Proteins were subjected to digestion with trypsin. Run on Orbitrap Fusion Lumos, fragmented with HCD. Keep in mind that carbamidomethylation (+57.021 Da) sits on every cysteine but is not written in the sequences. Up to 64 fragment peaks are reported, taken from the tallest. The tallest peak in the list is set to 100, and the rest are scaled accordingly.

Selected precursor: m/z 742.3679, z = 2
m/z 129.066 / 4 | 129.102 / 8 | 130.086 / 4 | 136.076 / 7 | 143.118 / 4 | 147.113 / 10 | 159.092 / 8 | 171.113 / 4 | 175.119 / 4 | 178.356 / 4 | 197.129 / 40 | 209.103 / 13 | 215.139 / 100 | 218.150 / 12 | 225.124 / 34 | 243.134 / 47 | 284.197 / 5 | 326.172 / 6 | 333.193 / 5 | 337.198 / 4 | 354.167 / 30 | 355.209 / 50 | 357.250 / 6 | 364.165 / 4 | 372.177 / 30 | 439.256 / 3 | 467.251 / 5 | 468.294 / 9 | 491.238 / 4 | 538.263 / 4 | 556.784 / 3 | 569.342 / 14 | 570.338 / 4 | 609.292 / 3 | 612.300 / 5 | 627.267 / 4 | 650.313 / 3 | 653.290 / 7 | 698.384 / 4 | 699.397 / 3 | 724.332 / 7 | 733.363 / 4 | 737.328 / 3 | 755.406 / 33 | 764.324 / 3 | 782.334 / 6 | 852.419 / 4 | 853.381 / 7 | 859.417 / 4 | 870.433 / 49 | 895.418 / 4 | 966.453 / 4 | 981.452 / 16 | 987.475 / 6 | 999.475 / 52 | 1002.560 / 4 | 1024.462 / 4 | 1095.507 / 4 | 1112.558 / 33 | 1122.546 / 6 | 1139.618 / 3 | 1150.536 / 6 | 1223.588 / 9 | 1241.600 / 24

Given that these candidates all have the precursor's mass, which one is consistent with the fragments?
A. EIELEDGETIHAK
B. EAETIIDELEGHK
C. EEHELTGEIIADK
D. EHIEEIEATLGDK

The peptide is EIELEDGETIHAK (A). Matching b and y ions: 14 for A, 1 for B, 1 for C and 2 for D.

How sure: confident, 99%
Identified fragments:
129.102,y1-H2O
130.086,y1-NH3
147.113,y1
209.103,internal HA
215.139,a2
218.150,y2
225.124,b2-H2O
243.134,b2
337.198,y3-H2O
354.167,b3-H2O
355.209,y3
372.177,b3
467.251,b4-H2O
468.294,y4
491.238,y9-H2O++
556.784,y10++
569.342,y5
612.300,y11-H2O++
698.384,y6
733.363,prec-H2O++
755.406,y7
852.419,y8-H2O
870.433,y8
999.475,y9
1112.558,y10
1223.588,y11-H2O
1241.600,y11